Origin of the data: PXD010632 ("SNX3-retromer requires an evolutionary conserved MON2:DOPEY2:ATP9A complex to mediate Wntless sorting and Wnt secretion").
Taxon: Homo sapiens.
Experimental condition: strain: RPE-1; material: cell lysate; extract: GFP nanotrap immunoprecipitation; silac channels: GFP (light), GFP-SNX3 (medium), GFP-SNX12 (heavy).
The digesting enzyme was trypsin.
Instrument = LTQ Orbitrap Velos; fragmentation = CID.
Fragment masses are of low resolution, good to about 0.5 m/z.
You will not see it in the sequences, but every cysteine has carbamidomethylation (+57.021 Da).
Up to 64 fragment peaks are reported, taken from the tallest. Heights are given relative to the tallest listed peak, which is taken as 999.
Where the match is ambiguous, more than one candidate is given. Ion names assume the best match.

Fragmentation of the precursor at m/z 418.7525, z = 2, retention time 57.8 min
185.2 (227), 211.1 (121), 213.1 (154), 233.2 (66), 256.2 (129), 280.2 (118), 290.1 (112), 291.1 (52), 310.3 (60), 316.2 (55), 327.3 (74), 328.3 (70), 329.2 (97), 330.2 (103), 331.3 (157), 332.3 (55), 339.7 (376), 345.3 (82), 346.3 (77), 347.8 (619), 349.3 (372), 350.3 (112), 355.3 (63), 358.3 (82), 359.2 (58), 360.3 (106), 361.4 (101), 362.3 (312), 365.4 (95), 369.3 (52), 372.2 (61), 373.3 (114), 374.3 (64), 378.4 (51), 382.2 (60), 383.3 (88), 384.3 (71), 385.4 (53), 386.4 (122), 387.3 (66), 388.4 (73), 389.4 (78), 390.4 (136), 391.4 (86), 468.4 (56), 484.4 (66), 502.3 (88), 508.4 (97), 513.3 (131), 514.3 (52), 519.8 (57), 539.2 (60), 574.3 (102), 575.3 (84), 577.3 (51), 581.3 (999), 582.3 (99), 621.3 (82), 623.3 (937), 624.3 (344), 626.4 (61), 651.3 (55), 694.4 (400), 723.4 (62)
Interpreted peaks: 369.3 (y3 +LTK(+8)), 484.4 (y4 +D), 694.4 (y6 +LP), 347.8 (y6++), 383.3 (y7++ +A), 468.4 (b5), 256.2 (y2 or b3), 581.3 (y5 or b6)
What it could be:
- AALPDLTK(+8) [confident]
Modified residues: a heavy SILAC label on K8; Formula: C31[13C]6H65N7[15N]2O12; Monoisotopic mass: 835.4895 Da; Matched intensity: 26%; Cleavages seen: 4 of 7; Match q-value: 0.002; Protein: DnaJ homolog subfamily C member 3 (DNAJC3, Q13217); Location: 89-96; Species: Homo sapiens; Observed mass: 835.490 Da; Order not shown by the fragments: L3-P4, L6-K8